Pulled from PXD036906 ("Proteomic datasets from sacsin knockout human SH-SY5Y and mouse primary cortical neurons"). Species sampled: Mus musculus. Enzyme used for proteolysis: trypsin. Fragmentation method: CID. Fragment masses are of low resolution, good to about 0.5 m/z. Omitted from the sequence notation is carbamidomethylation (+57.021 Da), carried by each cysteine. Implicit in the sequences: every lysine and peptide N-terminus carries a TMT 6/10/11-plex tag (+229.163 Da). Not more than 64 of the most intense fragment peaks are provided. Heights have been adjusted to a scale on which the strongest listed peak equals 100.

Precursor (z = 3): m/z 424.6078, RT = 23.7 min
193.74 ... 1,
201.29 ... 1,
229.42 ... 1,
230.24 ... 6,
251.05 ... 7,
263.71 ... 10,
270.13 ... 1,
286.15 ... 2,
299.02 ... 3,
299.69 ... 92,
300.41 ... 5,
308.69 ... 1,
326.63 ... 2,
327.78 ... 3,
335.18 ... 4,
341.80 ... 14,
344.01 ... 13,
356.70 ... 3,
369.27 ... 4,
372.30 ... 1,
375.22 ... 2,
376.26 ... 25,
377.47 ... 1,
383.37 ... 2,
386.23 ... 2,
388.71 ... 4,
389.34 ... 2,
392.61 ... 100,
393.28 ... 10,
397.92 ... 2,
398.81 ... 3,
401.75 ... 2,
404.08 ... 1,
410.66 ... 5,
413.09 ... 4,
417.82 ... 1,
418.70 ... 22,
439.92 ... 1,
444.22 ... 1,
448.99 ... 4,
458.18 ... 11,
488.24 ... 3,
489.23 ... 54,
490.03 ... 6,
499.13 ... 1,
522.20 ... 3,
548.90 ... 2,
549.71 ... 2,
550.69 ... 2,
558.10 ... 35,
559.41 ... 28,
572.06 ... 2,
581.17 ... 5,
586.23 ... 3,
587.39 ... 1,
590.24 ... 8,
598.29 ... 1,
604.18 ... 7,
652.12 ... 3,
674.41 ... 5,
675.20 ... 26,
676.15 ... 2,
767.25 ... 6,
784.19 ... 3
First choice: QLNPTLK (confidence 0.90)
Modifications: only the fixed ones | Molecular formula: C52[13C]8H104N12[15N]2O15 | Theoretical neutral mass: 1270.8015 Da | Intensity explained: 42% | Cleavages seen: 5 of 6 | Species: Mus musculus | Precursor neutral mass: 1270.802 Da
Assigned peaks: 376.26 -> y1+, 489.23 -> y2+, 590.24 -> y3+, 344.01 -> y4++, 458.18 -> y6++, 341.80 -> b4++, 392.61 -> b5++, 418.70 -> parent-H2O+++